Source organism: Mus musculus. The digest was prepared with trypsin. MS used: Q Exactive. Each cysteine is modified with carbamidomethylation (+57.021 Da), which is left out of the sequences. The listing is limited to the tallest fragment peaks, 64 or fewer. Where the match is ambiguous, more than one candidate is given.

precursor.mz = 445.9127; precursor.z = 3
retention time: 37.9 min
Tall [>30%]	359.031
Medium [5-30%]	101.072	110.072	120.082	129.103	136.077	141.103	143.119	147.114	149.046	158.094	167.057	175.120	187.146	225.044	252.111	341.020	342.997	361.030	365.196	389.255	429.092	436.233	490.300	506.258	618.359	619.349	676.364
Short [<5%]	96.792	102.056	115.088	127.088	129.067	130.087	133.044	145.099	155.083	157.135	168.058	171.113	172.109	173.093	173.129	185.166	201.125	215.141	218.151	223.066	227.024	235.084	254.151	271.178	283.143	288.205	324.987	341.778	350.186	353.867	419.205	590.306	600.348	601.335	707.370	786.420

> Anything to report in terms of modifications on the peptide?
No modification to report.

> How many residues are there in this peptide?
Its length is 12 residues.

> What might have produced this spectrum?
NHLAPGQQTTLR
Estimated confidence: near certain, 99%

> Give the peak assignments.
y(1) at 175.120; y(2) at 288.205; y(3) at 389.255; y(4) at 490.300; y(5) at 618.359; b(2) at 252.111; b(3) at 365.196; b(4) at 436.233; b(6) at 590.306; y(1)-17 at 158.094; y(2)-17 at 271.178; y(5)-18 at 600.348; y(5)-17 at 601.335; y(7)-17 at 786.420; b(2)-17 at 235.084; b(4)-17 at 419.205; int. PGQ at 283.143; Imm-Q at 101.072; Imm-H at 110.072

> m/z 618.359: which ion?
The ion observed at m/z 618.359 is y(5). It represents the last 5 residues (QTTLR), charge 1+.